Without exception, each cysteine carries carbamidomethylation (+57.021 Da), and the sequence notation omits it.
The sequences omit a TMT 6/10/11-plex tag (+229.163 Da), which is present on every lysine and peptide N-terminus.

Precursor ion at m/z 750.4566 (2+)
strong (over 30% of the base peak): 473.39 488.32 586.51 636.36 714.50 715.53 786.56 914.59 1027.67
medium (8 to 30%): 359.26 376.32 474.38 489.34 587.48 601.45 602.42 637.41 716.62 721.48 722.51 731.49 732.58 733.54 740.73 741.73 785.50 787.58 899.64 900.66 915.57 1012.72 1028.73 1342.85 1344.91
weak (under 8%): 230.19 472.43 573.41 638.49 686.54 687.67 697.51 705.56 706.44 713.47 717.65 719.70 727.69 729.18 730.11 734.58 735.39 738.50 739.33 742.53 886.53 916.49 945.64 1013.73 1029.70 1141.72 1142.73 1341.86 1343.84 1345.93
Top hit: EEILAELPK - secure, 99%
PTMs: only the fixed ones; Bond coverage: 8 of 8; Protein match: Uncharacterized protein (Synpcc7942_0233, Q31RQ4); Organism: Synechococcus elongatus; Order not fixed by the main ion series: none
Fragment annotation: 359.26 -> b1, 376.32 -> y1, 473.39 -> y2, 474.38 -> y2 iso1, 488.32 -> b2, 489.34 -> b2 iso1, 573.41 -> a3, 586.51 -> y3, 587.48 -> y3 iso1, 601.45 -> b3, 602.42 -> b3 iso1, 686.54 -> a4, 697.51 -> y4-H2O, 714.50 -> b4, 715.53 -> y4, 716.62 -> y4 iso1, 741.73 -> precursor-H2O^2, 785.50 -> b5, 786.56 -> y5, 787.58 -> y5 iso1, 886.53 -> a6, 899.64 -> y6, 900.66 -> y6 iso1, 914.59 -> b6, 915.57 -> b6 iso1, 1012.72 -> y7, 1013.73 -> y7 iso1, 1027.67 -> b7, 1028.73 -> b7 iso1, 1141.72 -> y8

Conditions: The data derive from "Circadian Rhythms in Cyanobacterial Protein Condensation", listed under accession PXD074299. Organism(s): Synechococcus elongatus PCC 7942 = FACHB-805. The sample: strain: PCC 7942; time: dawn; extract: insoluble pellet fraction. The proteins had been digested by trypsin. Fragmentation by CID; spectra measured on Orbitrap Fusion Lumos. Fragment m/z values are accurate only to about 0.5.